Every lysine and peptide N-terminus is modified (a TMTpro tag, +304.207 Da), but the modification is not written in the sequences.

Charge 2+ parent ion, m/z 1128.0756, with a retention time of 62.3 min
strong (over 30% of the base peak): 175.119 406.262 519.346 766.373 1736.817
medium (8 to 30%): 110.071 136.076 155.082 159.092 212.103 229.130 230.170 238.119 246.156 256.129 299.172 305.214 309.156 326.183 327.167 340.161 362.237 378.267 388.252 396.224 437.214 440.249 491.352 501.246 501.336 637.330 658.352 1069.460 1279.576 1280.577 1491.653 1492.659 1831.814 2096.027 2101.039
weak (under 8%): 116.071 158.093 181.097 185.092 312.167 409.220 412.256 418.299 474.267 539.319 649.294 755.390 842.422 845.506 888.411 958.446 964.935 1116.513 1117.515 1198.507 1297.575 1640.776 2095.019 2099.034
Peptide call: TIPGTALVEMGDEYAVER (confident, 99%)
Error: -4.8 ppm; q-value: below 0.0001; Protein: Heterogeneous nuclear ribonucleoprotein L-like (HNRNPLL, Q8WVV9); Protein positions: 370-387; Organism: Homo sapiens
Peak labels:
175.119 y1
474.267 y4
637.330 y5
766.373 y6
1069.460 y9
1198.507 y10
1297.575 y11
649.294 y11^2
1736.817 y16
406.262 b1
519.346 b2
845.506 b6
158.093 y1-17
501.336 b2-18
378.267 a1
491.352 a2
155.082 internal PG
238.119 internal PGT-18
256.129 internal PGT
327.167 internal PGTA
440.249 internal PGTAL
539.319 internal PGTALV
136.076 Y immonium
305.214 intact tag

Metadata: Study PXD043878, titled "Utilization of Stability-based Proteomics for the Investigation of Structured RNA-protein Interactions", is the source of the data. Species sampled: Homo sapiens. Experimental condition: strain: LNCaP; material: nuclear lysate. Digestion enzyme: trypsin. Mass spectrometer Orbitrap Exploris 480, fragmentation HCD.